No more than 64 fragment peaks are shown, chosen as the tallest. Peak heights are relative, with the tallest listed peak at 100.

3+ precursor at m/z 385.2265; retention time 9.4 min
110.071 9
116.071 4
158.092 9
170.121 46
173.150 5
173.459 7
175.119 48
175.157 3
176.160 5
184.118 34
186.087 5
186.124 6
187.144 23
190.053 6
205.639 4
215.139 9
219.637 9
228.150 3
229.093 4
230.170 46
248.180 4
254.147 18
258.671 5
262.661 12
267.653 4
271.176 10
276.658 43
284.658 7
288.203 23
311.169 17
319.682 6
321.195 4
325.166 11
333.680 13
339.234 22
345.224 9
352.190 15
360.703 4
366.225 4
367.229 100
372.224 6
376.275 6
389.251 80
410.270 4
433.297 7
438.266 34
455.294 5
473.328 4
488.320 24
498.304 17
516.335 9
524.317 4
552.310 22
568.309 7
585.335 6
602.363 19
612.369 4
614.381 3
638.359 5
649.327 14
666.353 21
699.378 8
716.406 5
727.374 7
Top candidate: (tmt)-HANNVTIR (99%)
Monoisotopic mass: 1152.6566 Da
Mass error: +0.9 ppm
Explained intensity: 72%
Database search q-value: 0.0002
Observed mass: 1152.658 Da
Order taken from the database: none
Labelled peaks:
- imm(H), 110.071
- y1-NH3+, 158.092
- y1+, 175.119
- b1++, 184.118
- internal AN, 186.087
- y3-H2O++, 186.124
- internal TI-CO, 187.144
- internal TI, 215.139
- b2++, 219.637
- internal NN, 229.093
- intact tag, 230.170
- b3-H2O++, 267.653
- y2-NH3+, 271.176
- b3++, 276.658
- y2+, 288.203
- b4-NH3++, 325.166
- b4++, 333.680
- a1+, 339.234
- b1+, 367.229
- y3-NH3+, 372.224
- y3+, 389.251
- a2+, 410.270
- b2+, 438.266
- y4+, 488.320
- a3+, 524.317
- b3+, 552.310
- y5-NH3+, 585.335
- y5+, 602.363
- a4+, 638.359
- b4-NH3+, 649.327
- b4+, 666.353
- y6-NH3+, 699.378
- y6+, 716.406

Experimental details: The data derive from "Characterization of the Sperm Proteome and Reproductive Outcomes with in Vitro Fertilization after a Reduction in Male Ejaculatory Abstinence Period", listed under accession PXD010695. The sample under study is from Homo sapiens. Cleavage enzyme: trypsin. Setup: Orbitrap Fusion, HCD.